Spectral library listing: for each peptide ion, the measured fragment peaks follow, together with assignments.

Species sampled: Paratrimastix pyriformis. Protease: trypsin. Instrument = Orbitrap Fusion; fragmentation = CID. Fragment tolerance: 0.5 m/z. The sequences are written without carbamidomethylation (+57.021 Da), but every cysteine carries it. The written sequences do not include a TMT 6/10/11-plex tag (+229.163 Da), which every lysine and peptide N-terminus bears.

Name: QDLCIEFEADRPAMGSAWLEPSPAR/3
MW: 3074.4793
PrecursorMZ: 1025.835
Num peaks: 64
326.23 44 y3-NH3
358.28 43 b1
473.28 246 b2
474.34 40 b2 iso1
510.29 61 y5-NH3
527.28 384 y5
528.26 84 y5 iso1
586.29 59
655.42 35
746.59 114 b4
769.23 42
790.23 42
804.30 290 b11^2+
805.48 43
813.76 967 y15^2+
815.49 44
859.58 68 b5
906.31 86 y17^2+
906.98 203
953.45 44
955.55 38 y8
971.07 44 y18^2+
988.60 221 b6
989.54 40 b6 iso1
995.84 67
1015.97 72
1044.41 66
1045.13 157
1061.37 75 b17^2+
1099.60 73
1100.78 37
1135.66 60 b7
1136.79 35 b7 iso1
1154.51 126 b18^2+
1166.31 51
1170.61 58 y11
1171.54 36 y11 iso1
1196.99 41
1210.58 48
1211.38 154
1245.96 87 y22^2+
1261.57 53
1264.74 129 b8
1265.75 80 b8 iso1
1266.83 78
1275.68 999
1302.75 680
1335.73 47 b9
1351.42 35
1360.30 287
1367.91 41
1415.05 40
1416.00 37
1424.20 52
1443.13 39
1450.85 263 b10
1451.84 300
1453.01 72
1459.62 112
1460.54 271
1461.35 177
1462.16 170
1469.90 223 y14
1470.91 179 y14 iso1
Estimated probability: 99%